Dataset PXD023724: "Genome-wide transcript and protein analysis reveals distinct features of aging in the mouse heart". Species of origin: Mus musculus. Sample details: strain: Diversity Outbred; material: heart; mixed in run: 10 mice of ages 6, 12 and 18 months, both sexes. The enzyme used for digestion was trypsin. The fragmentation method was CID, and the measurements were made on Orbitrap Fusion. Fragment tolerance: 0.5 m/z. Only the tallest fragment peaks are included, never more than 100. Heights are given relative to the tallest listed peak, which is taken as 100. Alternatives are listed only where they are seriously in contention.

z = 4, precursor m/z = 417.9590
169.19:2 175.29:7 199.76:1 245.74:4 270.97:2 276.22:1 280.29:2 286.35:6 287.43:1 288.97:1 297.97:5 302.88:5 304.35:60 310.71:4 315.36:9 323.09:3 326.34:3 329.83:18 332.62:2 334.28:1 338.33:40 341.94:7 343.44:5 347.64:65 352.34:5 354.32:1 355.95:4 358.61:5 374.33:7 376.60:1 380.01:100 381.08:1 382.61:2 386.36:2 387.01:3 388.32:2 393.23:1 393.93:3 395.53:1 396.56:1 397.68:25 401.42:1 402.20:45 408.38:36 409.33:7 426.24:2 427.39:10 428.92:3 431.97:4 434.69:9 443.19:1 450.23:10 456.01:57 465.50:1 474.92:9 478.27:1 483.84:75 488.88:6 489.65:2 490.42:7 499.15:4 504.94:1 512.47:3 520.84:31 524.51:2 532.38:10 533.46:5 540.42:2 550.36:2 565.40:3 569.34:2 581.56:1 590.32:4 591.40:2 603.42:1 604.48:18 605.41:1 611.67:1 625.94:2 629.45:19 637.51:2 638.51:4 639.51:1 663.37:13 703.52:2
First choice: (tmt)-IM(ox)NVIGEPIDER and a calcium ion in place of two protons (+37.947 Da), position not fixed by the fragments, strong, 90%
Protein's organism: Mus musculus
Assignments: y1+ (175.29); y2+ (304.35); a1+ or y5++ (315.36); b1+ (343.44); y7++ (427.39); y8-H2O++ (474.92); y8++ (483.84); b2+ (490.42); b7++ (520.84); y4+ (532.38); b3+ (604.48); b3+ iso1 (605.41); y5+ (629.45); b4+ (703.52)